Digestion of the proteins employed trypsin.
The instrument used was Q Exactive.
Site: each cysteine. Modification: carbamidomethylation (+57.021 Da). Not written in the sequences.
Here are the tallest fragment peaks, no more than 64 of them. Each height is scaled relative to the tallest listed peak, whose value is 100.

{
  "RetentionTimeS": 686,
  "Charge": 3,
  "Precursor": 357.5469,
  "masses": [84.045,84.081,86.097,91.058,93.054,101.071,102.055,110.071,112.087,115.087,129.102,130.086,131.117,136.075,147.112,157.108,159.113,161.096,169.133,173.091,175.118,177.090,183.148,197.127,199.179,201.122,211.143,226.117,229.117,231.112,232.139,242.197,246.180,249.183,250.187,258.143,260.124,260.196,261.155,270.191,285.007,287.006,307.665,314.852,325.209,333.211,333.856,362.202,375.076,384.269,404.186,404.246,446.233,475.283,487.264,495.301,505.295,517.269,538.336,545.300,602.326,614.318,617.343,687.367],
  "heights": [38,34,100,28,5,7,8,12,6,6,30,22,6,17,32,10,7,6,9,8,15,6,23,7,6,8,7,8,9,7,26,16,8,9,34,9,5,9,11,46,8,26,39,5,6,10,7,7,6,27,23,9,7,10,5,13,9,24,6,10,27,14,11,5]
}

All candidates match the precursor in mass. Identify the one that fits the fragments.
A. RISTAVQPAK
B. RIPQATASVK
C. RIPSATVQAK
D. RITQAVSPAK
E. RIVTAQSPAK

RIPQATASVK (B). Matched b and y ion counts: 2 for A, 7 for B, 2 for C, 2 for D and 2 for E.

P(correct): 99%
Peaks accounted for: 86.097 = imm L/I, 270.191 = b2, 84.045 = imm Q-NH3, 84.081 = imm K-NH3, 147.112 = y1, 129.102 = y1-H2O, 130.086 = y1-NH3, 242.197 = a2, 175.118 = b3-H2O 2+, 495.301 = b4, 333.211 = y3, 505.295 = y5, 258.143 = internal-ASV, 404.246 = y4, 246.180 = y2, 101.071 = imm Q, 112.087 = imm R-NH3, 260.124 = internal-TAS, 687.367 = y7-NH3